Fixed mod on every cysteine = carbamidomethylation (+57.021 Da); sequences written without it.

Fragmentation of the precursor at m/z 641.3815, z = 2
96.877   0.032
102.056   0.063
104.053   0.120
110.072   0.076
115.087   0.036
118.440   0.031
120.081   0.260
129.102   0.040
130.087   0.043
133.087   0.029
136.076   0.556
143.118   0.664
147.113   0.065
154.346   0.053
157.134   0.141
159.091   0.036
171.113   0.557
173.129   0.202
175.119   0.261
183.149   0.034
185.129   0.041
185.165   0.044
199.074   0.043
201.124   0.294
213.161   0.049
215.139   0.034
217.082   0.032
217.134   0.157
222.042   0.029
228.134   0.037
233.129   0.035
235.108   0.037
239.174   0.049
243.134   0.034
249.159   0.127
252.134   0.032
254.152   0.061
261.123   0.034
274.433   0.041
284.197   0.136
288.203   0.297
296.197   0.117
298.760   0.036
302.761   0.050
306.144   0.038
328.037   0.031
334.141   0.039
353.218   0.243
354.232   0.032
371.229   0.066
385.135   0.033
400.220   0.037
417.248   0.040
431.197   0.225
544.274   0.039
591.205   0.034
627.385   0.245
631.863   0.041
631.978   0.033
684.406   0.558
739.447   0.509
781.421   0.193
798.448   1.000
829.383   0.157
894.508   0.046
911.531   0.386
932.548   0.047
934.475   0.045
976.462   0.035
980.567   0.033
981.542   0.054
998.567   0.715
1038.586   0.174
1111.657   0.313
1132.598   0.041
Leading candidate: AVLSLNGPLELR (confidence 0.99)
Mods: none; Molecular formula: C57H100N16O17; Error: +2.5 ppm; Matched intensity: 62%; Measured neutral mass: 1280.748 Da; Residues the ladder does not order: A1-V2, P8-L9
Ions assigned: [(102.056, "imm E"), (143.118, "a2"), (171.113, "b2"), (173.129, "int(LS-28)"), (175.119, "y1"), (185.165, "int(VL-28)"), (201.124, "int(LS)"), (213.161, "int(VL)"), (215.139, "int(LE-28)"), (228.134, "int(LN)"), (243.134, "int(LE)"), (284.197, "b3"), (288.203, "y2"), (353.218, "b4-18"), (371.229, "b4"), (400.220, "y3-17"), (417.248, "y3"), (627.385, "y5"), (684.406, "y6"), (781.421, "y7-17"), (798.448, "y7"), (894.508, "y8-17"), (911.531, "y8"), (981.542, "y9-17"), (998.567, "y9"), (1111.657, "y10")]

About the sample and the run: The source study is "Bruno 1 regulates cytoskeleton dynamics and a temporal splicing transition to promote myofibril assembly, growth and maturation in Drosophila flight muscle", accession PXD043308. This sample is of Drosophila melanogaster origin. Experimental condition: material: flight muscle. The peptides result from digestion with trypsin. Spectra were recorded on Q Exactive HF using HCD fragmentation.